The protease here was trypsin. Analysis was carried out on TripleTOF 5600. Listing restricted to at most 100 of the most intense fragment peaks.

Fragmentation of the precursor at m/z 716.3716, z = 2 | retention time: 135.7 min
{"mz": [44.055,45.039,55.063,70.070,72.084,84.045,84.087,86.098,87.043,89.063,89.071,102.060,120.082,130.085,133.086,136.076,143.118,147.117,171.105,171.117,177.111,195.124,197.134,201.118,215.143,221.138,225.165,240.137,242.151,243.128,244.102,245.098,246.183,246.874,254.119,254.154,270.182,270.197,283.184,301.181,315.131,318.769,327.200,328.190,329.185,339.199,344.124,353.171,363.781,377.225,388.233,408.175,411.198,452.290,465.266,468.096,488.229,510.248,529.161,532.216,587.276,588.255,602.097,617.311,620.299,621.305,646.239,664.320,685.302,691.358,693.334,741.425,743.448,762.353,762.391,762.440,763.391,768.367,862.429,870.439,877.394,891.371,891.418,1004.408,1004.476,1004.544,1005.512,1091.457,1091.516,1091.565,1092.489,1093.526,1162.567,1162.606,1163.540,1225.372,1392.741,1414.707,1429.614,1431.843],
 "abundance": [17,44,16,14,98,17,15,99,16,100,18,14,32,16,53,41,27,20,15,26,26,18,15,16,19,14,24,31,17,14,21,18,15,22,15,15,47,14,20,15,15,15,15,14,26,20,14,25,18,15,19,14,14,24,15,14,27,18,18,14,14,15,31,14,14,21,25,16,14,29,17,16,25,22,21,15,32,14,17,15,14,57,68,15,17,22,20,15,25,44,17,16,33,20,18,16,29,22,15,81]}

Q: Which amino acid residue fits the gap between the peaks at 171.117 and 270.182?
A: The gap comes to 99.065. The residue that fits is valine (V), residue mass 99.068.

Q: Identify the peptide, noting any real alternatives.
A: GLVASIEAADQMVK
Assignment confidence: very high, 99%

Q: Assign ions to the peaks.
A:
| m/z | ion |
|---|---|
| 72.084 | imm. V |
| 84.045 | imm. E-H2O |
| 86.098 | imm. L/I |
| 130.085 | y1-NH3 |
| 143.118 | a2 |
| 147.117 | y1 |
| 171.117 | b2 |
| 246.183 | y2 |
| 270.182 | b3 |
| 315.131 | internal ADQ |
| 377.225 | y3 |
| 620.299 | y5 |
| 691.358 | y6 |
| 741.425 | b8 |
| 762.391 | y7 |
| 891.418 | y8 |
| 1004.476 | y9 |
| 1091.516 | y10 |
| 1162.567 | y11 |

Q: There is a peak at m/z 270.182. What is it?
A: Ion b3 is the peak at m/z 270.182: the first 3 residues (GLV), charge 1+.

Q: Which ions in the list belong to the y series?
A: y1, y2, y3, y5, y6, y7, y8, y9, y10 and y11.